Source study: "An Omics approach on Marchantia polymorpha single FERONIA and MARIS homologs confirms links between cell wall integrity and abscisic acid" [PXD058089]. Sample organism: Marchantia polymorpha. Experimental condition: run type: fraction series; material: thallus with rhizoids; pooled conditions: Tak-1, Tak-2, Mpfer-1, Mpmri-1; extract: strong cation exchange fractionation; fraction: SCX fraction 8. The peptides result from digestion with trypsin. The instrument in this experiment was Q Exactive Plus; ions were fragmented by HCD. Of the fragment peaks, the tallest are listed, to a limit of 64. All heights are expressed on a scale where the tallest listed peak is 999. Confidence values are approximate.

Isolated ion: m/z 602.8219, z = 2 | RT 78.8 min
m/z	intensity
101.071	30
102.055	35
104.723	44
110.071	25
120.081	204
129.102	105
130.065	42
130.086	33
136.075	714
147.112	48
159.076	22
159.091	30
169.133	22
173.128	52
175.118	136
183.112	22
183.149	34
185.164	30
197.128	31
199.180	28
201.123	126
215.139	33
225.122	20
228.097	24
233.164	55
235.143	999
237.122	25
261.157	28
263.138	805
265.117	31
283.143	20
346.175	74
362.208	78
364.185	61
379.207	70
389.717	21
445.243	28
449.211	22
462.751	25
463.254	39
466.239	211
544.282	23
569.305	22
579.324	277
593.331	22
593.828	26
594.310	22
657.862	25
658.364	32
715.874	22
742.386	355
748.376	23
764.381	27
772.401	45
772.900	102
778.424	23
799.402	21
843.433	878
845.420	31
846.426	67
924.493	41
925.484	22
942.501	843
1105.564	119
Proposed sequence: VYVTYLSGFR
Est. probability: 0.99
Mods: none
Calculated mass: 1203.6288 Da
Source protein: PsbP C-terminal domain-containing protein (AXG93_1823s1040, A0A176VY28)
Protein positions: 209-218
Species: Marchantia polymorpha
Precursor neutral mass: 1203.629 Da
Order taken from the database: G8-F9
Fragment annotation:
Imm-F	120.081
Imm-Y	136.075
internal-VT-CO	173.128
y1	175.118
internal-VT-H2O	183.112
internal-VT	201.123
a2	235.143
internal-TY-CO	237.122
b2	263.138
internal-TY	265.117
internal-YVT-H2O	346.175
b3	362.208
internal-YVT	364.185
y3	379.207
b4-H2O	445.243
y4-NH3	449.211
y8-H2O++	462.751
b4	463.254
y4	466.239
y9-H2O++	544.282
y5	579.324
prec-NH3++	594.310
y6	742.386
y7	843.433
y8-H2O	924.493
y8	942.501
y9	1105.564